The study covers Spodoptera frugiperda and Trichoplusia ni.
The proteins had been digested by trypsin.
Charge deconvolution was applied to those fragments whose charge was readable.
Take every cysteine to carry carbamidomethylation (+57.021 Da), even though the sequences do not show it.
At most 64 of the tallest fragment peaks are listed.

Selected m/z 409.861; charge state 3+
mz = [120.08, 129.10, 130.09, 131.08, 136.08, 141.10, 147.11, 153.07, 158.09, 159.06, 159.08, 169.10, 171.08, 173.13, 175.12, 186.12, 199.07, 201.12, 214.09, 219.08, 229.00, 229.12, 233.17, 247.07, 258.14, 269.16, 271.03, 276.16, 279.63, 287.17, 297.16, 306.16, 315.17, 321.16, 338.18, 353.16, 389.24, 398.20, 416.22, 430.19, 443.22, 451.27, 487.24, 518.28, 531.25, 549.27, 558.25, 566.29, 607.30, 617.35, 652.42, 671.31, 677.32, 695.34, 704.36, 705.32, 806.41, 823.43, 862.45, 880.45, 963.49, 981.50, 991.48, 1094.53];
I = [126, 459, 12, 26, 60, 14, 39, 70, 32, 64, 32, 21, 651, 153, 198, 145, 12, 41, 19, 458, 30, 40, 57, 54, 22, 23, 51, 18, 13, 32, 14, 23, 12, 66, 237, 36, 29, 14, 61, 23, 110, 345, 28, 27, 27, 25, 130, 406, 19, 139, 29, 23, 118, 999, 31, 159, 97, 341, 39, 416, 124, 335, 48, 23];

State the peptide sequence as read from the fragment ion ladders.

For the precursor at m/z 409.861 in charge state 3+, the neutral mass is 1226.561 Da.

y series, read from the C-terminus, beginning at water plus a proton (19.018):
y1 175.12: +156.10 = R
y2 338.18: +163.06 = Y
y3 451.27: +113.09 = L/I
y4 566.29: +115.02 = D
y5 695.34: +129.05 = E
y6 823.43: +128.09 = K
y7 880.45: +57.02 = G
y8 981.50: +101.05 = T
Subtracting the last y ion from MH+: 246.07 = a gap that could be D + M

Together the steps give [gap 246.07]TGKEDLYR, with each open stretch written as its mass. Any L could be I.

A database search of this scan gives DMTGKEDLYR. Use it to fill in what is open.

DM weighs 246.067, for the gap of 246.07.
Total: 1226.560 Da calculated, 1226.561 Da from the precursor.

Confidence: firm, 99%
Peak labels: [(175.12, "y_1"), (338.18, "y_2"), (451.27, "y_3"), (566.29, "y_4"), (695.34, "y_5"), (823.43, "y_6"), (880.45, "y_7"), (981.50, "y_8"), (247.07, "b_2"), (158.09, "y_1-NH3"), (321.16, "y_2-NH3"), (549.27, "y_4-NH3"), (677.32, "y_5-H2O"), (806.41, "y_6-NH3"), (862.45, "y_7-H2O"), (963.49, "y_8-H2O"), (1094.53, "y_9-H2O"), (219.08, "a_2"), (131.08, "internal TG-CO"), (159.08, "internal TG"), (186.12, "internal GK"), (201.12, "internal DL-CO"), (229.12, "internal DL"), (258.14, "internal KE"), (269.16, "internal TGK-H2O"), (287.17, "internal TGK"), (297.16, "internal GKE-H2O"), (315.17, "internal GKE"), (416.22, "internal TGKE"), (430.19, "internal GKED"), (136.08, "imm Y")]